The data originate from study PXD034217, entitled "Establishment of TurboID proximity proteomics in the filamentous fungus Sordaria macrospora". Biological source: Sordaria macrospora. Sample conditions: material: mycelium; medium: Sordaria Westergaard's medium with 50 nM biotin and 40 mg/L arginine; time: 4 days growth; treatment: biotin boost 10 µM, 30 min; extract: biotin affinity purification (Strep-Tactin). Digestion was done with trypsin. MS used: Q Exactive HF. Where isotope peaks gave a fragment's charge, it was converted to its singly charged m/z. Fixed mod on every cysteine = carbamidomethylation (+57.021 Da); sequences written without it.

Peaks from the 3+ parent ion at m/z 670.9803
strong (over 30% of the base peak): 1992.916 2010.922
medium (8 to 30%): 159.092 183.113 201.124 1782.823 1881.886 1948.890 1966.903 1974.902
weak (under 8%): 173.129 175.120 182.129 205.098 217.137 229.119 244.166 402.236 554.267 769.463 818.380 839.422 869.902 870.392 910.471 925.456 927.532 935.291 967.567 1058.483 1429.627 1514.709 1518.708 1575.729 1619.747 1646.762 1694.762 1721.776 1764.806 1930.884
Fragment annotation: none made
Leading candidate: no peptide assigned
Observed mass: 2009.919 Da